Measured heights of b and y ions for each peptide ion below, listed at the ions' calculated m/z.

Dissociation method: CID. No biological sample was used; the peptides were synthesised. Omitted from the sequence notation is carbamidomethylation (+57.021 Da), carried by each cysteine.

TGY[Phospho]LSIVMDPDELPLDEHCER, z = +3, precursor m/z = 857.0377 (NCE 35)
    301.1292[30] (y4++)
    402.1061[210] (b3)
    423.1640[10] (y6++)
    464.1922[40] (y3)
    479.7060[10] (y7++)
    515.1901[130] (b4)
    528.2324[170] (y8++)
    584.7744[200] (y9++)
    601.2511[50] (y4)
    602.2222[90] (b5)
    649.2957[30] (y10++)
    706.8091[30] (y11++)
    715.3062[130] (b6)
    730.2937[60] (y5)
    755.3356[999] (y12++)
    812.8490[380] (y13++)
    814.3746[160] (b7)
    845.3206[90] (y6)
    878.3693[480] (y14++)
    927.9035[669] (y15++)
    945.4152[60] (b8)
    958.4047[30] (y7)
    984.4455[20] (y16++)
    1027.9615[210] (y17++)
    1053.4604[10] (b18++)
    1055.4575[340] (y8)
    1060.4420[110] (b9)
    1084.5035[110] (y18++)
    1133.4758[20] (b19++)
    1157.4949[20] (b10)
    1168.5415[50] (y9)
    1206.0184[40] (y19++)
    1234.5292[10] (y20++)
    1272.5217[10] (b11)
    1297.5841[20] (y10)
    1401.5643[20] (b12)
    1509.6638[30] (y12)
    1514.6484[20] (b13)

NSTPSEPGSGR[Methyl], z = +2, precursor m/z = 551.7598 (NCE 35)
    189.1346[30] (y1)
    202.0822[120] (b2)
    244.1348[10] (y5++)
    303.1299[130] (b3)
    400.6985[190] (y8++)
    451.2223[160] (y9++)
    487.2623[260] (y5)
    494.7383[30] (y10++)
    616.3049[100] (y6)
    703.3369[20] (y7)
    800.3897[999] (y8)
    901.4374[60] (y9)
    914.3850[40] (b10)

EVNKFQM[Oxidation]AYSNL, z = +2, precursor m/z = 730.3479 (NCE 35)
    246.1448[74] (y2)
    333.1768[370] (y3)
    471.2562[111] (b4)
    482.7315[74] (b8++)
    496.2402[185] (y4)
    564.2631[222] (b9++)
    567.2773[185] (y5)
    607.7792[74] (b10++)
    616.2924[999] (y10++)
    618.3246[111] (b5)
    664.8006[777] (b11++)
    665.8267[481] (y11++)
    714.3127[296] (y6)
    746.3832[185] (b6)
    842.3713[185] (y7)
    893.4186[259] (b7)
    964.4557[259] (b8)
    989.4397[148] (y8)
    1117.5347[37] (y9)
    1127.5190[962] (b9)
    1214.5510[222] (b10)
    1231.5776[111] (y10)

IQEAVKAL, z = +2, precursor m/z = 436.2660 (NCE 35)
    132.1019[30] (y1)
    203.1390[40] (y2)
    242.1499[290] (b2)
    331.2340[80] (y3)
    370.7187[260] (b7++)
    371.1925[140] (b3)
    379.7240[999] (y7++)
    430.3024[50] (y4)
    442.2296[10] (b4)
    501.3395[120] (y5)
    541.2980[70] (b5)
    630.3821[619] (y6)
    669.3930[40] (b6)
    740.4301[70] (b7)
    758.4407[30] (y7)

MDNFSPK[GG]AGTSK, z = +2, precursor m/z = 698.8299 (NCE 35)
    234.1448[50] (y2)
    247.0747[30] (b2)
    335.1925[20] (y3)
    361.1176[140] (b3)
    392.2140[120] (y4)
    401.7245[40] (y7++)
    445.2405[80] (y8++)
    463.2511[210] (y5)
    508.1860[150] (b4)
    518.7747[40] (y9++)
    531.7373[30] (b9++)
    575.7962[270] (y10++)
    595.2181[200] (b5)
    633.3097[130] (y11++)
    705.3890[20] (y6)
    802.4418[999] (y7)
    889.4738[749] (y8)
    934.4088[90] (b7)
    1005.4459[70] (b8)
    1036.5422[130] (y9)
    1062.4673[20] (b9)
    1150.5851[20] (y10)
    1163.5150[30] (b10)
    1250.5470[20] (b11)
    1265.6121[10] (y11)

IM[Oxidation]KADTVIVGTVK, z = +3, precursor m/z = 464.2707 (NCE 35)
    147.1128[10] (y1)
    252.1630[40] (y5++)
    261.1267[20] (b2)
    288.1465[90] (b5++)
    308.7050[230] (y6++)
    338.6703[30] (b6++)
    347.2289[50] (y3)
    358.2393[40] (y7++)
    388.2046[380] (b7++)
    389.2217[50] (b3)
    404.2504[539] (y4)
    408.7631[40] (y8++)
    444.7466[250] (b8++)
    494.2808[70] (b9++)
    503.3188[759] (y5)
    565.8426[120] (y11++)
    573.3154[20] (b11++)
    575.2858[110] (b5)
    616.4028[999] (y6)
    622.8496[20] (b12++)
    639.3603[100] (y12++)
    676.3334[60] (b6)
    715.4713[50] (y7)
    775.4019[280] (b7)
    816.5189[30] (y8)
    888.4859[70] (b8)